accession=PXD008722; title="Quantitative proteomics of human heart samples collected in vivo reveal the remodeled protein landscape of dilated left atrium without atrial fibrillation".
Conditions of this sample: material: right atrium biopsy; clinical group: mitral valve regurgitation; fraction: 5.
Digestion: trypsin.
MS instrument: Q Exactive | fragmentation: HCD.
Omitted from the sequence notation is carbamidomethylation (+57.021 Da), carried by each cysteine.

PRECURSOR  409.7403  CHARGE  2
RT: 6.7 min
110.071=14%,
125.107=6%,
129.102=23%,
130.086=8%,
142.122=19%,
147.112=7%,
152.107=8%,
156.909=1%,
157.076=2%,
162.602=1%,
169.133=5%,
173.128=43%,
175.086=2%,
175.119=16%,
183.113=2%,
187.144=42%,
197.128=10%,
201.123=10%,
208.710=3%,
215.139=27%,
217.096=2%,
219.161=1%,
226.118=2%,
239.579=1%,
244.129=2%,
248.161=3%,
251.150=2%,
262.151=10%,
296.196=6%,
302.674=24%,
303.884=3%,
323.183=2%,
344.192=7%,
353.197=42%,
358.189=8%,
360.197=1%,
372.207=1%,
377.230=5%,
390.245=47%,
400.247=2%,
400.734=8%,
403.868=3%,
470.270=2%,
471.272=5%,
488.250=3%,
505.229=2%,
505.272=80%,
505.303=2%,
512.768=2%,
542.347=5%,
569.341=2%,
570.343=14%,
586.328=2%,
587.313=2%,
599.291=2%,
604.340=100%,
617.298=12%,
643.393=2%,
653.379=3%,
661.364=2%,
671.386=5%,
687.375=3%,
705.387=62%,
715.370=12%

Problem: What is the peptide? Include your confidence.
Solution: LTVDKSR
Posterior probability: 0.99
Other possibilities: n/a

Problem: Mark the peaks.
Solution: 173.128 = int TV-CO; 175.119 = y1; 183.113 = int TV-H2O; 187.144 = a2; 197.128 = b2-H2O; 201.123 = int TV; 215.139 = b2; 244.129 = int DK; 262.151 = y2; 296.196 = b3-H2O; 302.674 = y5 2+; 344.192 = y6-H2O 2+; 353.197 = y6 2+; 390.245 = y3; 400.734 = precursor-H2O 2+; 488.250 = y4-NH3; 505.272 = y4; 586.328 = y5-H2O; 587.313 = y5-NH3; 604.340 = y5; 687.375 = y6-H2O; 705.387 = y6

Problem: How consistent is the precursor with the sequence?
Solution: A theoretical m/z of 409.7402 puts the error at +0.3 ppm.